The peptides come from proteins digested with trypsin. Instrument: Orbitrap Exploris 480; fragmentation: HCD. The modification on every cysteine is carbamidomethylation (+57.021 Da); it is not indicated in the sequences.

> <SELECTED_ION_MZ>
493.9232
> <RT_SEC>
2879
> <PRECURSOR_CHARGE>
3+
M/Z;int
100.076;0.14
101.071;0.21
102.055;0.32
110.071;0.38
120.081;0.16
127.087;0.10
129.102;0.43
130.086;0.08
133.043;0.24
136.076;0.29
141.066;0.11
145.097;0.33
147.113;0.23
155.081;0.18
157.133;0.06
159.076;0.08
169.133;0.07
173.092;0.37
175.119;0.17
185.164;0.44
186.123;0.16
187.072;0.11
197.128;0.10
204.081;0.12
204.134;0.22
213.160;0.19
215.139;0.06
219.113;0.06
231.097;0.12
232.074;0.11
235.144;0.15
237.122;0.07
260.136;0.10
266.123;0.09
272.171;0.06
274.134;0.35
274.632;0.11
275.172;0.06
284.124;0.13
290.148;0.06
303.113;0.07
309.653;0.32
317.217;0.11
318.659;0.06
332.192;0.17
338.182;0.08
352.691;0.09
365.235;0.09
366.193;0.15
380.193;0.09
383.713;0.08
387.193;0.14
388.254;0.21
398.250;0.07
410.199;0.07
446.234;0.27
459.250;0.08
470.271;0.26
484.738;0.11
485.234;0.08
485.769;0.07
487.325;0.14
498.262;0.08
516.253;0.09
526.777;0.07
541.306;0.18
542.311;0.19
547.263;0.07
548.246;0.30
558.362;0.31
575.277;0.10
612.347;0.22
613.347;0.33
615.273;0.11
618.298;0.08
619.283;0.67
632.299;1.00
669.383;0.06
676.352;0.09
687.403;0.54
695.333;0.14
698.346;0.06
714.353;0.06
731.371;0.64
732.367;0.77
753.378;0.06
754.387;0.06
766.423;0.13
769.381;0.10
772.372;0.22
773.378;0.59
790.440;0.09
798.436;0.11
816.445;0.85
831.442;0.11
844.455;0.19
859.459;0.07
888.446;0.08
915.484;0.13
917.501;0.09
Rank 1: QGEIHALVGENGAGK (prob. 99%)
Modifications: none; Formula: C62H102N20O22; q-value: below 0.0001; Observed mass: 1478.748 Da; Order taken from the database: G2-I4
Matched peaks:
ion	m/z
a1	101.071
imm(E)	102.055
imm(H)	110.071
y1-H2O	129.102
y1-NH3	130.086
y1	147.113
y2-H2O	186.123
y2	204.134
b5-H2O^2	274.134
y3	275.172
b6-H2O^2	309.653
b6^2	318.659
y4	332.192
int(EIH)	380.193
b4-H2O	410.199
y5	446.234
y11^2	526.777
b5-H2O	547.263
b5-NH3	548.246
y6	575.277
y7-NH3	615.273
b6-H2O	618.298
b6-NH3	619.283
y7	632.299
y14^2	676.352
y8	731.371
b7-NH3	732.367
b8-NH3	831.442
y9	844.455
y10	915.484
Another precursor seems to contribute: VLCAAPTPR (2+), giving y1 175.119, b2 213.160, y2 272.171, y4 470.271, y5 541.306, y6 612.347, y7 772.372